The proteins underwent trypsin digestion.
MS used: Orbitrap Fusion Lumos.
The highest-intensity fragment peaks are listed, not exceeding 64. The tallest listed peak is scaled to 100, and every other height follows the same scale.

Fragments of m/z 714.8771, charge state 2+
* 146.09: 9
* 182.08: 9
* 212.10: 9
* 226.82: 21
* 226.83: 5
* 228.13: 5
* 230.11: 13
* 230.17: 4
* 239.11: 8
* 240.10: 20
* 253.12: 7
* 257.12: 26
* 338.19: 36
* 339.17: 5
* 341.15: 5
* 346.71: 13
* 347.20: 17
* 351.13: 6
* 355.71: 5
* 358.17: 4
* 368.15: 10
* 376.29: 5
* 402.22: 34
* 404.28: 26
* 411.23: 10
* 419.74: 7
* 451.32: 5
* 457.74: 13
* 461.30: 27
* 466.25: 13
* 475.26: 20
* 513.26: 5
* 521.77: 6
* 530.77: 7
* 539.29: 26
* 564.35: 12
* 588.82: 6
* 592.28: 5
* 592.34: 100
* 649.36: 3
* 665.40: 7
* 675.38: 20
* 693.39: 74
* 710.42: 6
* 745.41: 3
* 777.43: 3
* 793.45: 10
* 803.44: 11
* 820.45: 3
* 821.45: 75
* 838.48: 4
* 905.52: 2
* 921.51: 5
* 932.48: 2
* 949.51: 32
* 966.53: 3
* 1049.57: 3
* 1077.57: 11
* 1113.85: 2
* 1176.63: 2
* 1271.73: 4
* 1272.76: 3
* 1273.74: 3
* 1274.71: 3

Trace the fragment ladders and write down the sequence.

The precursor's neutral mass is 1427.740 Da, given m/z 714.8771 and charge 2+.

The b-ion series, read from the N-terminus, with a start of 1.007 (one proton):
b1 404.28: +403.27 = V with the terminal +304.21
b2 461.30: +57.02 = G
b3 592.34: +131.04 = M
b4 693.39: +101.05 = T
b5 821.45: +128.06 = Q
b6 949.51: +128.06 = Q
b7 1077.57: +128.06 = Q
b8 1176.63: +99.06 = V
End of the b ladder to MH+ - H2O: 234.11 = a gap that may be A + Y, or F + S, or H + P (this step gives no order)

These steps get as far as [TMTpro]-VGMTQQQV(234.11 Da), leaving the gaps open.

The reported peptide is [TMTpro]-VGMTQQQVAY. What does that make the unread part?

234.11: AY, 234.100 by calculation
The peptide's calculated mass is 1427.740 Da.

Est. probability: 99%
Interpreted peaks: {"y1": 182.08, "y2": 253.12, "b1": 404.28, "b2": 461.30, "b3": 592.34, "b4": 693.39, "b5": 821.45, "b6": 949.51, "b7": 1077.57, "b8": 1176.63, "b4-H2O": 675.38, "b5-H2O": 803.44, "b6-NH3": 932.48, "a1": 376.29, "a3": 564.35, "a4": 665.40, "a5": 793.45, "a6": 921.51, "a7": 1049.57, "int(TQ-H2O)": 212.10, "int(QV)": 228.13, "int(TQ)": 230.11, "int(QQ)": 257.12, "int(TQQ)": 358.17}